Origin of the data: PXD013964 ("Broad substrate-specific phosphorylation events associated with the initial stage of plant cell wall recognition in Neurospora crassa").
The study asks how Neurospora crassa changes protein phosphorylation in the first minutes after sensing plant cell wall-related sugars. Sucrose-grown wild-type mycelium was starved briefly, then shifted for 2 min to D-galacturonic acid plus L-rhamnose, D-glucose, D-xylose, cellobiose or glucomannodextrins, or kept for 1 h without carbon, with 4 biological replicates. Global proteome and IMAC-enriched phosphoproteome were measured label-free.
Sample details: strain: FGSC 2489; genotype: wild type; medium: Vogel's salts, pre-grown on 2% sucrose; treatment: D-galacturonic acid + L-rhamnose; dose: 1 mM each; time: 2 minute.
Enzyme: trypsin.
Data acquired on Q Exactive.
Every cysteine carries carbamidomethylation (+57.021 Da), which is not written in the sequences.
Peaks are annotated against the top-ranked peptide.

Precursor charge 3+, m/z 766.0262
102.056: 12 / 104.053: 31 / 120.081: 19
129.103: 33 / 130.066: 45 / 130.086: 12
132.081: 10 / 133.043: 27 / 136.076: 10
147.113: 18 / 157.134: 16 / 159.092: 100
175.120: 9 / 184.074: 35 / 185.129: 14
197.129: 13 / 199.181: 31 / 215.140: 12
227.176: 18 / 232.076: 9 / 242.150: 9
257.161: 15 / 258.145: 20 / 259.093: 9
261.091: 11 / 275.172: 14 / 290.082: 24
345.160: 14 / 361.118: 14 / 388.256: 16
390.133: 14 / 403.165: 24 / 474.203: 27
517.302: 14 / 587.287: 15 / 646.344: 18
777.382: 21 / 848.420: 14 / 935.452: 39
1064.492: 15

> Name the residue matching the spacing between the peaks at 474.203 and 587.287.
Here the gap is 113.084, a match for leucine or isoleucine (L/I) with its residue mass of 113.084.

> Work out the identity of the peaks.
  147.113 y1 +K
  275.172 y2 +Q
  388.256 y3 +L
  517.302 y4 +E
  646.344 y5 +E
  777.382 y6 +M
  848.420 y7 +A
  935.452 y8 +S
  1064.492 y9 +E
  185.129 b2 +LA
  345.160 b3 +C
  474.203 b4 +E
  587.287 b5 +I
  129.103 y1-H2O
  130.086 y1-NH3
  257.161 y2-H2O
  258.145 y2-NH3
  157.134 a2
  197.129 internal LT-H2O
  199.181 internal IL-CO
  215.140 internal LT
  227.176 internal IL
  232.076 internal AC
  242.150 internal LQ
  259.093 internal EE
  261.091 internal ME
  290.082 internal CE
  361.118 internal ACE
  390.133 internal MEE
  403.165 internal CEI
  102.056 immonium E
  104.053 immonium M
  133.043 immonium C(cam)
  159.092 immonium W

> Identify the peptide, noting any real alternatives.
LACEILTMNWESAMEELQK
Estimated probability: 0.99

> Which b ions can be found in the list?
b2, b3, b4 and b5.

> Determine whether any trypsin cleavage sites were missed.
Zero missed sites.

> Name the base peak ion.
That peak, m/z 159.092, is immonium W: the immonium ion of tryptophan.